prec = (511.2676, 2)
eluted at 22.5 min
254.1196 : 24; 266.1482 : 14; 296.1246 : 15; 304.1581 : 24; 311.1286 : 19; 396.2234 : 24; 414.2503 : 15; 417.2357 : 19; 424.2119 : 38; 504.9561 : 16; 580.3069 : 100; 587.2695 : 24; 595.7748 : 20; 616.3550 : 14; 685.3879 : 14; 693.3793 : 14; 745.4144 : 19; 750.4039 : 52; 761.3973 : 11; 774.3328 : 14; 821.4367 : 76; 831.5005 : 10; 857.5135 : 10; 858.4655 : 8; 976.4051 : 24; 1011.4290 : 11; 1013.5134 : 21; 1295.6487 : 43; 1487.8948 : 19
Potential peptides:
1. EAAGLYIER - almost certain
Mods: none; Monoisotopic mass: 1020.5240 Da; Share of listed intensity explained: 52%; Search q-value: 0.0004; Observed mass: 1020.521 Da; Residues the ladder does not order: E1-A2, E8-R9
Identified fragments:
580.3069: y4+
821.4367: y7+
750.4039: y6+
424.2119: b5-H2O+
587.2695: b6-H2O+
304.1581: y2+
311.1286: b4-H2O+
417.2357: y3+
693.3793: y5+

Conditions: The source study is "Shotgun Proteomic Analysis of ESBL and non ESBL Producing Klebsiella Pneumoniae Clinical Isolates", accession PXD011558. The specimen is from Klebsiella pneumoniae subsp. pneumoniae KP5-1. The protein sample was treated with trypsin for digestion. The spectra were recorded on TripleTOF 5600.